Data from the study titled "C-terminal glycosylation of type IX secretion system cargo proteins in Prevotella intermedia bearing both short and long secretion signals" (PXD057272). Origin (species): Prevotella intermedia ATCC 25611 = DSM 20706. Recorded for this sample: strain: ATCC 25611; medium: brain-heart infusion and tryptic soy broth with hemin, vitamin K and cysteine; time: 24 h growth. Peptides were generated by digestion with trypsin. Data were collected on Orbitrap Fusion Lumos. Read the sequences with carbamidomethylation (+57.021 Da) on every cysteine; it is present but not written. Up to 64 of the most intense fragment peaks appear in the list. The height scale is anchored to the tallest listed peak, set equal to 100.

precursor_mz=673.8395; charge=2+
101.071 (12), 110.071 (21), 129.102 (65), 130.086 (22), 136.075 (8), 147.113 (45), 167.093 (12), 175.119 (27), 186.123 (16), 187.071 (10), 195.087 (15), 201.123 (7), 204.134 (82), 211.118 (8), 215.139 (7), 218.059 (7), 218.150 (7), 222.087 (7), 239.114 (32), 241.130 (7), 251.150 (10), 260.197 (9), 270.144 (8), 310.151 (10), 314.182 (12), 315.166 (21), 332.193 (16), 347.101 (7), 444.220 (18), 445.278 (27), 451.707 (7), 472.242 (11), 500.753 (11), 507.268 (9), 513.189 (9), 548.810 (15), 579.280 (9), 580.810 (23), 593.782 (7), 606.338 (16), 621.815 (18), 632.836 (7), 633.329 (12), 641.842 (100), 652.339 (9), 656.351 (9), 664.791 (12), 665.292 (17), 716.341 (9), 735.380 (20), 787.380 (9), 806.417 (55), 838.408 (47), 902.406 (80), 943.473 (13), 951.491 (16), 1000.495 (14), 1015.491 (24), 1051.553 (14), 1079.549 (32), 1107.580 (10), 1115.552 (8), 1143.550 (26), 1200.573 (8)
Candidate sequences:
#1 GETRPM(ox)VDLQGK (prob. 99%)
Mods: oxidation on M6
Chemical formula: C55H95N17O20S
Calculated mass: 1345.6660 Da
Precursor error: -1.2 ppm
Matched intensity: 64%
Bond coverage: 8 of 11
From protein: Isoleucine--tRNA ligase (ileS, A0AAD1BKA8)
Protein positions: 431-442
Protein's organism: Prevotella intermedia
Assignments: {"prec-64(2+)": 641.842, "y2": 204.134, "b8": 902.406, "y1-18": 129.102, "y7": 806.417, "b8-64": 838.408, "y1": 147.113, "b10-64": 1079.549, "y4": 445.278, "b10": 1143.550, "b9": 1015.491, "y10(2+)": 580.810, "y1-17": 130.086, "y3-17": 315.166, "b4": 444.220, "b9-64": 951.491, "y2-18": 186.123, "y3": 332.193, "y10-64(2+)": 548.810, "y3-18": 314.182, "immonium Q": 101.071, "b2": 187.071, "b7": 787.380, "a10": 1115.552, "b11": 1200.573, "b8(2+)": 451.707}